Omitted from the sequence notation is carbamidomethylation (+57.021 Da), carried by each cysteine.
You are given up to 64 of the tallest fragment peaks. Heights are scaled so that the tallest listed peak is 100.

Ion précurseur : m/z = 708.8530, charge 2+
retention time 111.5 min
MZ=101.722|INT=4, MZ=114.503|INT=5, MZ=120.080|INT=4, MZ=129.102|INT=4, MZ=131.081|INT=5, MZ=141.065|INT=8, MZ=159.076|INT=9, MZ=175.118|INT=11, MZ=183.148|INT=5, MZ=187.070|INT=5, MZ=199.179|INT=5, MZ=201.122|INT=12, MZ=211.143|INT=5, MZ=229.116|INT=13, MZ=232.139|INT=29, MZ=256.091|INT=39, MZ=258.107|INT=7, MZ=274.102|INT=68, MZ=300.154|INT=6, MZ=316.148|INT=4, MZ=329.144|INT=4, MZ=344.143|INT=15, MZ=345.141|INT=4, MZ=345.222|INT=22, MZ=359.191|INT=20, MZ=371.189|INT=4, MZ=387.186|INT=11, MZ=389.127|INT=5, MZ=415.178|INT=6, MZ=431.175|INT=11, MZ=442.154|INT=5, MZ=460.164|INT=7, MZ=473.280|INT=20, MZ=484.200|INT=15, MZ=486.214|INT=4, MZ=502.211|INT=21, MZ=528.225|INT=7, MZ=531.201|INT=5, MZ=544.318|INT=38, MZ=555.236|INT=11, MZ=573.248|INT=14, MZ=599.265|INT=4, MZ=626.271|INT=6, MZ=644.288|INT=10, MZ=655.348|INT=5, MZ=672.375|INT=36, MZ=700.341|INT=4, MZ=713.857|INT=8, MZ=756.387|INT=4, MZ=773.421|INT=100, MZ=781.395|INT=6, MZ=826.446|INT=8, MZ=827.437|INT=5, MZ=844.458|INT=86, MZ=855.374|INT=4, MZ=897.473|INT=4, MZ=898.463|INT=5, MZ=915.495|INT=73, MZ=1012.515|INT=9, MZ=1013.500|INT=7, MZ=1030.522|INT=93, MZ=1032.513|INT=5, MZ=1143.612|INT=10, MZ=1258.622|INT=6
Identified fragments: y1 = 175.118 | y2 = 232.139 | y3 = 345.222 | y4 = 473.280 | y5 = 544.318 | y6 = 672.375 | y7 = 773.421 | y8 = 844.458 | y9 = 915.495 | y10 = 1030.522 | y11 = 1143.612 | y12 = 1258.622 | b2 = 159.076 | b3 = 274.102 | b4 = 387.186 | b5 = 502.211 | b6 = 573.248 | b7 = 644.288 | y6-NH3 = 655.348 | y8-H2O = 826.446 | y8-NH3 = 827.437 | y9-NH3 = 898.463 | y10-H2O = 1012.515 | y10-NH3 = 1013.500 | b2-H2O = 141.065 | b3-H2O = 256.091 | b5-H2O = 484.200 | b6-H2O = 555.236 | b7-H2O = 626.271 | b9-H2O = 855.374 | a2 = 131.081 | a4 = 359.191 | parent-NH3++ = 700.341 | internal DA = 187.070 | internal DL-CO = 201.122 | internal DL = 229.116 | internal DAA = 258.107 | internal LDA = 300.154 | internal SDL = 316.148 | internal DLD = 344.143 | internal LDAA = 371.189 | internal DLDA = 415.178 | internal SDLD = 431.175
Top candidate: ASDLDAATQAQLGR [high]
Formula: C57H97N19O23
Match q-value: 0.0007
Neutral mass: 1415.691 Da
Peptide ends: one end was not made by the enzyme
Order taken from the database: A1-S2

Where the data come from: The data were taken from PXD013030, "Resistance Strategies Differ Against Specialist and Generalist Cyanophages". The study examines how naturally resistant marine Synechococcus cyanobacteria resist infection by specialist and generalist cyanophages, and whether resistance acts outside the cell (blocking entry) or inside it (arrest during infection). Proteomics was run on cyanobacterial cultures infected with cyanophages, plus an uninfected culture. Sample conditions: organism: Synechococcus; treatment: cyanophage infection. Proteins were subjected to digestion with trypsin. The peptide ions were fragmented by HCD; the mass spectrometer was Q Exactive.